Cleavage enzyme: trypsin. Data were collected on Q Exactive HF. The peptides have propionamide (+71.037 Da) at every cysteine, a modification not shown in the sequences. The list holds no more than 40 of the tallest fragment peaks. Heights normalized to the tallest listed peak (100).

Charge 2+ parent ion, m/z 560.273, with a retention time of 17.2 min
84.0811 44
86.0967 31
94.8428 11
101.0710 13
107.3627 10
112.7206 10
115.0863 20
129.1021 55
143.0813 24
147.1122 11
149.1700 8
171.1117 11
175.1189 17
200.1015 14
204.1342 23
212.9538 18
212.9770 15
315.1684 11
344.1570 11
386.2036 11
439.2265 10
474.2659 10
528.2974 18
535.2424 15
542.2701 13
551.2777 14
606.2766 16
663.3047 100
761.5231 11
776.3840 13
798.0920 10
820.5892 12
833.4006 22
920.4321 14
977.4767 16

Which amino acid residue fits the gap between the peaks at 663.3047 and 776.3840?
The spacing comes out at 113.0793. That corresponds to leucine or isoleucine (L/I), residue mass 113.0841.

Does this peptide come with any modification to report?
No reportable modification.

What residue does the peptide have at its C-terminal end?
The residue is arginine (R).

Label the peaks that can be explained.
175.12 = y1; 535.24 = y5; 606.28 = y6; 663.30 = y7; 776.38 = y8; 833.40 = y9; 920.43 = y10; 977.48 = y11; 143.08 = b2; 200.10 = b3; 344.16 = b5; 439.23 = b6-H2O; 115.09 = a2; 551.28 = p-H2O 2+; 171.11 = internal GL; 86.10 = Imm-L/I

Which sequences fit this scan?
- AAGSGLGASGTDR (very strong, 99%)

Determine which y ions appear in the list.
y1, y5, y6, y7, y8, y9, y10 and y11.

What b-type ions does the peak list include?
b2, b3 and b5.

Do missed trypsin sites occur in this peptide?
None present.